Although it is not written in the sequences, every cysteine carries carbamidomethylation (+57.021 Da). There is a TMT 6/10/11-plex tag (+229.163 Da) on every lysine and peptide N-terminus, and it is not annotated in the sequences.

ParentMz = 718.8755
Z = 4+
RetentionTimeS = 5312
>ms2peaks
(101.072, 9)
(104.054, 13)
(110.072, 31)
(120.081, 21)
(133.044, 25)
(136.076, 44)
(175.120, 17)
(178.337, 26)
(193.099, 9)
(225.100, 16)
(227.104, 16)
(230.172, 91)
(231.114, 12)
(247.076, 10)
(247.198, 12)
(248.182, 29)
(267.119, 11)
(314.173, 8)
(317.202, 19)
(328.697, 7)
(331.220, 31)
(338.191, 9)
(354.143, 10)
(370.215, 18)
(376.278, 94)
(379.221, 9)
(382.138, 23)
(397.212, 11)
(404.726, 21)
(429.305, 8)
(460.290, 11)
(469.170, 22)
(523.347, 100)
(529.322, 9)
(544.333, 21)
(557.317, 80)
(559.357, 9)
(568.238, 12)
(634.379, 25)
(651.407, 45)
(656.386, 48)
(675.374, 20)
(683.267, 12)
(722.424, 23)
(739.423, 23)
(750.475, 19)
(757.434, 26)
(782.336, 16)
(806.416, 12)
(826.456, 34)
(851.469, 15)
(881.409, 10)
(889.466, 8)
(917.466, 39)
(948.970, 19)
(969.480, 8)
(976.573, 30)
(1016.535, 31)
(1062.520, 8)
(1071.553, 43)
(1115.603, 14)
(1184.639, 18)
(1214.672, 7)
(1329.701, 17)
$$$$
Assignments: [(376.278, "y(1)"), (523.347, "y(2)"), (651.407, "y(3)"), (750.475, "y(4)"), (976.573, "y(6)"), (331.220, "b(1)"), (557.317, "b(3)"), (656.386, "b(4)"), (757.434, "b(5)"), (917.466, "b(6)"), (1016.535, "b(7)"), (1115.603, "b(8)"), (1214.672, "b(9)"), (1329.701, "b(10)"), (948.970, "b(15)^2"), (634.379, "y(3)-NH3"), (739.423, "b(5)-H2O"), (529.322, "a(3)"), (889.466, "a(6)"), (225.100, "internal SH"), (227.104, "internal PE"), (314.173, "internal VVD"), (354.143, "internal SHE"), (382.138, "internal HED"), (469.170, "internal SHED"), (101.072, "immonium Q"), (110.072, "immonium H"), (120.081, "immonium F"), (133.044, "immonium C(cam)"), (230.172, "whole tag")]
Candidate: TPEVTCVVVDVSHEDPEVQFK, 99%
Mods: only the fixed ones
Chemical formula: C121[13C]8H204N28[15N]2O41S
Mass error: -0.0 ppm
Cleavages seen: 14 of 20
Source protein: Immunoglobulin heavy constant gamma 3 (IGHG3, P01860)
Residues: 186-206
Protein's organism: Homo sapiens
Measured neutral mass: 2871.473 Da
Order taken from the database: P2-E3, V11-D15, P16-E17

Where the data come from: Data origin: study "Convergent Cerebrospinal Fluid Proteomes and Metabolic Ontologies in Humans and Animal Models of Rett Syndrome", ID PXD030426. The study covers Homo sapiens and Rattus norvegicus. The enzyme used for digestion was trypsin. Run on Orbitrap Fusion Lumos, fragmented with HCD.